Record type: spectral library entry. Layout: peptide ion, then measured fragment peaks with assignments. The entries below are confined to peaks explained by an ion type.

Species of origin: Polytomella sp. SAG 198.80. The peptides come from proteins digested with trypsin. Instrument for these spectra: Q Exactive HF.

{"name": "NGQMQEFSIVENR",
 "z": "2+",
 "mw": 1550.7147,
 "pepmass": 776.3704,
 "productMz": [175.118,289.160,343.160,348.187,418.203,517.275,717.383,864.449,975.470,993.494,1035.446,1104.521,1121.553,1252.580],
 "RelativeIntensity": [6.69,7.67,8.88,11.39,6.93,13.65,43.68,69.09,10.04,100.00,22.95,39.65,73.87,57.47],
 "annotation": ["y1","y2","internal-VEN","internal-FSI","y3","y4","y6","y7","y8-H2O","y8","b9","y9-NH3","y9","y10"]}
Probability correct: 0.90

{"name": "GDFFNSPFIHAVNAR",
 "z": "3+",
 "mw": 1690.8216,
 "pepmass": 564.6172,
 "productMz": [120.081,175.119,512.784,530.302,667.361,780.443,927.512,1024.561],
 "RelativeIntensity": [37.18,16.90,44.41,22.43,100.00,35.59,24.90,60.13],
 "annotation": ["Imm-F","y1","y9++","y5","y6","y7","y8","y9"]}
Probability correct: 0.99

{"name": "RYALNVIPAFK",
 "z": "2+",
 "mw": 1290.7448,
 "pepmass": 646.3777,
 "productMz": [120.081,129.102,130.086,136.075,147.112,294.180,316.164,365.216,462.270,504.287,618.333,689.408,700.375,717.403,802.491,830.489,970.580,998.565],
 "RelativeIntensity": [13.64,11.43,3.65,8.18,8.26,16.58,4.20,4.53,38.72,2.74,33.67,37.21,7.64,84.72,100.00,91.75,68.70,19.08],
 "annotation": ["Imm-F","y1-H2O","y1-NH3","Imm-Y","y1","y2","internal-PAF","y3","y4","b4","b5","a6","b6-NH3","b6","a7","b7","a9","b9"]}
Probability correct: 0.99

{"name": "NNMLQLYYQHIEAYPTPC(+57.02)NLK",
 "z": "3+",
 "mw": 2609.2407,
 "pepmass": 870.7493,
 "productMz": [212.065,229.092,343.105,360.131,372.130,374.238,429.186,485.212,592.249,614.290,631.318,683.314,697.327,721.849,732.359,777.374,829.418,867.413,992.478,1005.485,1060.506,1063.515,1192.560,1305.634,1442.692],
 "RelativeIntensity": [5.82,25.66,11.29,26.86,8.82,6.27,5.93,8.36,5.76,15.45,82.97,10.18,5.93,11.52,10.98,6.89,100.00,11.14,51.24,16.03,28.38,33.68,77.70,48.36,47.19],
 "annotation": ["b2-NH3","b2","b3-NH3","b3","internal-PC(+57.02)N","y3","internal-YQH","internal-PC(+57.02)NL","internal-YYQH","y5-NH3","y5","internal-PTPC(+57.02)NL","b6-NH3","y12++","y6","y13-NH3++","y7","y14++","y8","y16++","y17-H2O++","y9","y10","y11","y12"]}
Probability correct: 0.99

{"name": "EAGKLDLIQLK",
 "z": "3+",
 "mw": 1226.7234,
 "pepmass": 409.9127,
 "productMz": [129.102,130.086,147.112,183.075,186.123,201.122,214.153,229.117,242.148,260.195,342.200,355.231,368.188,370.243,371.226,388.253,414.232,481.272,501.337,596.300,614.421,709.383,729.452,842.526],
 "RelativeIntensity": [20.06,5.60,10.85,3.20,12.56,2.94,4.68,4.90,14.29,19.32,4.86,10.79,6.78,33.15,43.02,22.84,6.34,32.13,48.05,100.00,19.40,38.53,26.27,33.59],
 "annotation": ["y1-H2O","y1-NH3","y1","b2-H2O","internal-GK","internal-LD-CO","internal-IQ-CO","internal-LD","internal-IQ","y2","internal-LDL","internal-LIQ","b4-H2O","y3-H2O","y3-NH3","y3","internal-GKLD","b5-H2O","y4","b6-H2O","y5","b7-H2O","y6","y7"]}
Probability correct: 0.99